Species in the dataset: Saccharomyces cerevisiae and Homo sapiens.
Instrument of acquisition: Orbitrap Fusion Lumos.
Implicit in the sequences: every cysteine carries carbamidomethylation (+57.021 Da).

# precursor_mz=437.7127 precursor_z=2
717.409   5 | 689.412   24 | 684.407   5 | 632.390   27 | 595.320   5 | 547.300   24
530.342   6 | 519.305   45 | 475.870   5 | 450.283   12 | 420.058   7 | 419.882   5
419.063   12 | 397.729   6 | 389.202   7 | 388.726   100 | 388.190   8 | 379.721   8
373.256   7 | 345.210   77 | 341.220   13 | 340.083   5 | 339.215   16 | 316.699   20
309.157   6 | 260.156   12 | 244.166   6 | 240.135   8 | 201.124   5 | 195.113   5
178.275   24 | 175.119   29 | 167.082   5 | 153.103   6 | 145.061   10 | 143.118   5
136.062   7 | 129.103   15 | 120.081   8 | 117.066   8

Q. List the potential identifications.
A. SGKS[Phospho]LFR
Confidence in the match: 99%
Close rivals: -

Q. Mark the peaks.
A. 388.726 prec-H3PO4++, 345.210 y6-H3PO4++, 175.119 y1, 632.390 y5-H3PO4, 689.412 y6-H3PO4, 316.699 y5-H3PO4++, 145.061 b2, 120.081 F immonium, 117.066 a2